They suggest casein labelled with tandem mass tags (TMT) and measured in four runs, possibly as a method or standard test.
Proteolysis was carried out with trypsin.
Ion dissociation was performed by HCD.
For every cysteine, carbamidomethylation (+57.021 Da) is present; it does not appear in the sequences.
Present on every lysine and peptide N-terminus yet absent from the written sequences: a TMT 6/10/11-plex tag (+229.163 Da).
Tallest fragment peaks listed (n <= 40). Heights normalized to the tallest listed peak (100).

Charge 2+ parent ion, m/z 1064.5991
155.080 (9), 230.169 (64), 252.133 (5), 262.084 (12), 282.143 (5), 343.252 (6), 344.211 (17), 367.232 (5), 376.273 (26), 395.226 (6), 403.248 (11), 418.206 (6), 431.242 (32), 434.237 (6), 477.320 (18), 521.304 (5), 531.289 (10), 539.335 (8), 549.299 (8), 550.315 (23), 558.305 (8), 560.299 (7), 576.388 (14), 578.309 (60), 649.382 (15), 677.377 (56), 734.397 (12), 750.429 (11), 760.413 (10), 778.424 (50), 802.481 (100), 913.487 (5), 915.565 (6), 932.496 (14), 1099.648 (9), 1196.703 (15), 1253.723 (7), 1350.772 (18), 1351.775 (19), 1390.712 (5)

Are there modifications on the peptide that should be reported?
No, none to report.

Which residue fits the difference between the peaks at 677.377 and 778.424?
gap=101.047; residue=threonine (T); residue mass=101.048

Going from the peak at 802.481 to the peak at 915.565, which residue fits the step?
The distance between the peaks is 113.084, which fits the residue mass of leucine or isoleucine (L/I), 113.084.

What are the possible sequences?
NSFVTPGPPSIPEVTK
Certainty: secure

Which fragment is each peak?
155.080 -> int(PG), 230.169 -> whole tag, 252.133 -> int(PGP), 282.143 -> int(PPS), 344.211 -> b1, 376.273 -> y1, 395.226 -> int(PPSI), 403.248 -> a2, 431.242 -> b2, 477.320 -> y2, 549.299 -> int(PGPPSI), 550.315 -> a3, 560.299 -> b3-H2O, 576.388 -> y3, 578.309 -> b3, 649.382 -> a4, 677.377 -> b4, 750.429 -> a5, 760.413 -> b5-H2O, 778.424 -> b5, 802.481 -> y5, 915.565 -> y6, 932.496 -> b7, 1099.648 -> y8, 1196.703 -> y9, 1253.723 -> y10, 1350.772 -> y11, 1351.775 -> y11 iso1

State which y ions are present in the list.
y1, y2, y3, y5, y6, y8, y9, y10 and y11.